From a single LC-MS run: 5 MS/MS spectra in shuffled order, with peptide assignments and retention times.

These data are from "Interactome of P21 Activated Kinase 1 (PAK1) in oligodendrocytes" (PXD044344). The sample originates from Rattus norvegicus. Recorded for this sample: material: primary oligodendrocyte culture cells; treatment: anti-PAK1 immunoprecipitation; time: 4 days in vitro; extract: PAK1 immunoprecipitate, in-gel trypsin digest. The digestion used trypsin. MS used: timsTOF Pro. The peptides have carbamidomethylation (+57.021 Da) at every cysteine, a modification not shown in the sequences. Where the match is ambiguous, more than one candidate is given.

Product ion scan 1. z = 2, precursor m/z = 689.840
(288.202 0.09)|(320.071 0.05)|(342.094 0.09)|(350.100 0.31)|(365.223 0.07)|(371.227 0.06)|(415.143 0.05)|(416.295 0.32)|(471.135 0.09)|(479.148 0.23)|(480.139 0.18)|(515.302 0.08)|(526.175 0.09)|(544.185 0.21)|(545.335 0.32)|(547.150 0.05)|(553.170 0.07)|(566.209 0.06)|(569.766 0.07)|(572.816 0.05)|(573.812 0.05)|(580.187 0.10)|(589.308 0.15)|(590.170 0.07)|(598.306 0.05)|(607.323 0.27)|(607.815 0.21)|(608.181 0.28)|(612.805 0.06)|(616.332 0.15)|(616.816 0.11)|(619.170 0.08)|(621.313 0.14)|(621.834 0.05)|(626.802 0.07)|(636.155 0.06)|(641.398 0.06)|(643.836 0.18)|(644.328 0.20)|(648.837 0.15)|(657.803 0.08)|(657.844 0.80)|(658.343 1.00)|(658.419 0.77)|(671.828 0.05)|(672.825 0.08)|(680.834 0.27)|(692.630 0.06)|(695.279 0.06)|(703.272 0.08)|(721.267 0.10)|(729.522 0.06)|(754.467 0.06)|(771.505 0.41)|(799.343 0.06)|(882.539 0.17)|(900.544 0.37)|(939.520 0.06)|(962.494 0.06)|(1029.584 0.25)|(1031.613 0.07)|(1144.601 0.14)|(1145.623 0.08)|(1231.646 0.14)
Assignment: M(ox)SDEEILEKLR - 99%
Marked peaks: 288.202: y2, 350.100: b3, 371.227: int LEK, 415.143: b4-CH4SO, 416.295: y3, 479.148: b4, 515.302: y8^2, 544.185: b5-CH4SO, 545.335: y4, 572.816: y9^2, 580.187: a5, 590.170: b5-H2O, 607.323: y10-H2O^2, 607.815: y10-NH3^2, 608.181: b5, 616.332: y10^2, 641.398: y5-NH3, 657.844: precursor-CH4SO^2, 658.343: precursor-CH4SO^2 iso1, 658.419: y5, 680.834: precursor-H2O^2, 721.267: b6, 754.467: y6-NH3, 771.505: y6, 882.539: y7-H2O, 900.544: y7, 1029.584: y8, 1144.601: y9, 1231.646: y10
Retention time: 27.2 min

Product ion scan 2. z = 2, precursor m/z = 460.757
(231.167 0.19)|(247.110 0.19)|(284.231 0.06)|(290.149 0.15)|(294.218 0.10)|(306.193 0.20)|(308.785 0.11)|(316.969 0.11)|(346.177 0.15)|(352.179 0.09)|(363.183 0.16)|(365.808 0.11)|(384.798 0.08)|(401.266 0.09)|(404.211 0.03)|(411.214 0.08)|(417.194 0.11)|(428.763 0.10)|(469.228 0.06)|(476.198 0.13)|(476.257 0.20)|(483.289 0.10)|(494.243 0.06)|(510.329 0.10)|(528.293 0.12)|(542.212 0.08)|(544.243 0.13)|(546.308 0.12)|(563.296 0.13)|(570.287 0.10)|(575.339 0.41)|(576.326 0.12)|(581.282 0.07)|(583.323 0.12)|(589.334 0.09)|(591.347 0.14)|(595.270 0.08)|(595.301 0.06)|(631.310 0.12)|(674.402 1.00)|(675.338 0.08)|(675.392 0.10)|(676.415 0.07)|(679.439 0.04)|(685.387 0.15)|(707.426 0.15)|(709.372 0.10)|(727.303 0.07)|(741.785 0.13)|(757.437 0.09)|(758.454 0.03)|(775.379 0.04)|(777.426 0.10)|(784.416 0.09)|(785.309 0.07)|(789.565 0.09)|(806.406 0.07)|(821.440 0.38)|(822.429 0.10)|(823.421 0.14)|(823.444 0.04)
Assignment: VM(ox)VVLSEK - 95%
Marked peaks: 247.110: b2, 346.177: b3, 363.183: y3, 575.339: y5, 674.402: y6, 757.437: y7-CH4SO, 821.440: y7
Retention time: 17.7 min

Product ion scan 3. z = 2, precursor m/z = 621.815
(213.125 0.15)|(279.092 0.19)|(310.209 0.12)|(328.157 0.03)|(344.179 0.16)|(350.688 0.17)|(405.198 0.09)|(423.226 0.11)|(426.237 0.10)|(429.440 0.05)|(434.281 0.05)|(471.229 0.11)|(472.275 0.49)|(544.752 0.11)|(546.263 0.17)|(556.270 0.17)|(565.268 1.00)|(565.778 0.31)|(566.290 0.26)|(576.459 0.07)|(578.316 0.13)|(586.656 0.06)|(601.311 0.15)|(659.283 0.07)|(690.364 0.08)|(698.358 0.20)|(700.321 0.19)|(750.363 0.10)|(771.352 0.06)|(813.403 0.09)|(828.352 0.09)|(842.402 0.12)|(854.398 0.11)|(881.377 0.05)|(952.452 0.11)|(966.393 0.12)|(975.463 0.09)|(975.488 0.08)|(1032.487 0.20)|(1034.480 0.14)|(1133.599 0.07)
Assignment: IPGYNPEPVEK - 99%
Marked peaks: 472.275: y4, 556.270: y10-H2O^2, 565.268: y10^2, 601.311: y5, 698.358: y6, 771.352: b7, 975.488: y8, 1032.487: y9
Retention time: 20.5 min

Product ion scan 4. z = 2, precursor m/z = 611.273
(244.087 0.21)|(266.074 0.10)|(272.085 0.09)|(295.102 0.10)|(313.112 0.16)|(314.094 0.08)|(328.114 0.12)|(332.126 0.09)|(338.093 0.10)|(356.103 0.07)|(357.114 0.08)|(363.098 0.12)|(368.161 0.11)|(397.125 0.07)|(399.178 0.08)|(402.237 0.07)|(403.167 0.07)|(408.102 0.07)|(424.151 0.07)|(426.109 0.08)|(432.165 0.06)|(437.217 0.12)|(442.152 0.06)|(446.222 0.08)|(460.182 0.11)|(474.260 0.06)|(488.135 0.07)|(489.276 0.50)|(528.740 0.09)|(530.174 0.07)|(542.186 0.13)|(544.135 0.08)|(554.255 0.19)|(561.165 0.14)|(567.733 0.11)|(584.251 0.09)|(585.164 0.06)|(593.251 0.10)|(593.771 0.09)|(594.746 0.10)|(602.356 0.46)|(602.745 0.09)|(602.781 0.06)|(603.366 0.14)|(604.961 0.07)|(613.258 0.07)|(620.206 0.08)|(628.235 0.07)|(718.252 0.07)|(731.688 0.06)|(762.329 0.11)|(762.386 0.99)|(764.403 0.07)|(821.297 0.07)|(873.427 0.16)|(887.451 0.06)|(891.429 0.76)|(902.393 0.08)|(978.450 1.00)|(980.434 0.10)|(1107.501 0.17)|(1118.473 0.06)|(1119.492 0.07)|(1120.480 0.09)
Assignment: NESECLSNIR - 99%
Marked peaks: 244.087: b2, 313.112: b3-H2O, 314.094: b3-NH3, 402.237: y3, 437.217: y7-H2O^2, 442.152: b4-H2O, 446.222: y7^2, 489.276: y4, 554.255: y9^2, 602.356: y5, 762.386: y6, 873.427: y7-H2O, 891.429: y7, 978.450: y8, 1107.501: y9
Retention time: 16.6 min

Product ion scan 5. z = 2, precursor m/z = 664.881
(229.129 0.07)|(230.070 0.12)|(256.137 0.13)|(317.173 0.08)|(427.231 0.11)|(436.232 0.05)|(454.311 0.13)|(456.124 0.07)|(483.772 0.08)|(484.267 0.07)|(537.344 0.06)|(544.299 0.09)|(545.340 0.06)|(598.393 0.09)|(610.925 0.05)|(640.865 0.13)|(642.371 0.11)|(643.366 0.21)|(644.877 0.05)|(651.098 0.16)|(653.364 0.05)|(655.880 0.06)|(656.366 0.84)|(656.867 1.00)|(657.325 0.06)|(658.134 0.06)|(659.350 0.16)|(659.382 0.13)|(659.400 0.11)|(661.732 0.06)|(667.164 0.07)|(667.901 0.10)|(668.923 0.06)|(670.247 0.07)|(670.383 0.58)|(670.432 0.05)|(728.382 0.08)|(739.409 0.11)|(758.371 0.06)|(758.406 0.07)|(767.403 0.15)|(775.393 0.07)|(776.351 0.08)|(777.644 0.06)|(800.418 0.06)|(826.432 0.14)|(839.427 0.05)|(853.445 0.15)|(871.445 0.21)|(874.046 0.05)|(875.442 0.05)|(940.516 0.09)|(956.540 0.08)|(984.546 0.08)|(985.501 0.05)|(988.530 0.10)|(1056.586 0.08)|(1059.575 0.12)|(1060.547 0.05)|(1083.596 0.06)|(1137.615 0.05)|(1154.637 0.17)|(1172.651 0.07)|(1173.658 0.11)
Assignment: RIALTDNSLVAR - 99%
Marked peaks: 229.129: y2-NH3, 427.231: b8-H2O^2, 436.232: b8^2, 454.311: b4, 483.772: b9-H2O^2, 484.267: b9-NH3^2, 537.344: b5-H2O, 545.340: y5, 653.364: b6-NH3, 655.880: precursor-H2O^2, 656.366: precursor-NH3^2, 656.867: precursor-NH3^2 iso1, 659.382: y6, 670.383: b6, 767.403: b7-NH3, 853.445: b8-H2O, 871.445: b8, 875.442: y8, 956.540: a9, 984.546: b9, 988.530: y9, 1059.575: y10, 1083.596: b10, 1137.615: b11-NH3, 1154.637: b11, 1172.651: y11
Retention time: 23.7 min